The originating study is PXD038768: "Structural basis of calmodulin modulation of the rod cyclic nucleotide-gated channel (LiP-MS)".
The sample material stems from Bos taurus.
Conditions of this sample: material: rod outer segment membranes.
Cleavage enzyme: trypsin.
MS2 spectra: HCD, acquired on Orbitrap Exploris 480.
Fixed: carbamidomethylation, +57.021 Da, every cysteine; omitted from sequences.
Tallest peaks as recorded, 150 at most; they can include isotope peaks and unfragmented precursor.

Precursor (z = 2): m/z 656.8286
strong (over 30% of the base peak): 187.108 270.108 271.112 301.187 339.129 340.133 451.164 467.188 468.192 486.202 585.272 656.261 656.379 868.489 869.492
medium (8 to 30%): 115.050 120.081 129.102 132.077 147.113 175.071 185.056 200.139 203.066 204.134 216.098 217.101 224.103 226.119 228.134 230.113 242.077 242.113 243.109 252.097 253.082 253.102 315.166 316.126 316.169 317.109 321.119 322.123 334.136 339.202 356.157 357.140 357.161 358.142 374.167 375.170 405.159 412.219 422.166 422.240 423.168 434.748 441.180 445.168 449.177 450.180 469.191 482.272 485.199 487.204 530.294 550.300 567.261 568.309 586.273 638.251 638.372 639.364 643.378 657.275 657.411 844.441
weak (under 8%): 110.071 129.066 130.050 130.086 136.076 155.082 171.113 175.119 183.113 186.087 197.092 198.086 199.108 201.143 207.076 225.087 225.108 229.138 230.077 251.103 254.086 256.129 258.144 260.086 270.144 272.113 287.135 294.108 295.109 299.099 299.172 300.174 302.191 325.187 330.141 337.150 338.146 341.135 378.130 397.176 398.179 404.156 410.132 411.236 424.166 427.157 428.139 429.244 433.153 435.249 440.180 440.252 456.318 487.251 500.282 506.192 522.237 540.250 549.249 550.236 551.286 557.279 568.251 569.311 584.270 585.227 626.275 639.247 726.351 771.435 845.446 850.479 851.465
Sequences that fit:
1) DSGGQPQLTQPGK | almost certain, 99%
Formula: C54H89N17O21 | Theoretical neutral mass: 1311.6419 Da | Precursor mass error: +0.6 ppm | Backbone bonds with an ion: 11 of 12 | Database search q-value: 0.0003 | Source protein: Protein NDRG2 (NDRG2, Q3ZBA8) | Species: Bos taurus | Precursor neutral mass: 1311.643 Da | Residues whose order the peaks leave open: D1-S2
Ion assignments:
129.10 y1-H2O
130.09 y1-NH3
147.11 y1
175.07 a2
185.06 b2-H2O
187.11 y2-NH3
203.07 b2
204.13 y2
242.08 b3-H2O
243.11 internal-GGQ
260.09 b3
299.10 b4-H2O
301.19 y3
302.19 y3 isotope
317.11 b4
330.14 internal-SGGQ
339.20 internal-PQL
411.24 y4-H2O
412.22 y4-NH3
427.16 b5-H2O
428.14 b5-NH3
429.24 y4
434.75 y8^2
435.25 y8^2 isotope
440.25 internal-PQLT
445.17 b5
530.29 y5
568.31 internal-PQLTQ
569.31 internal-PQLTQ isotope
643.38 y6
771.44 y7
850.48 y8-H2O
851.47 y8-NH3
868.49 y8
869.49 y8 isotope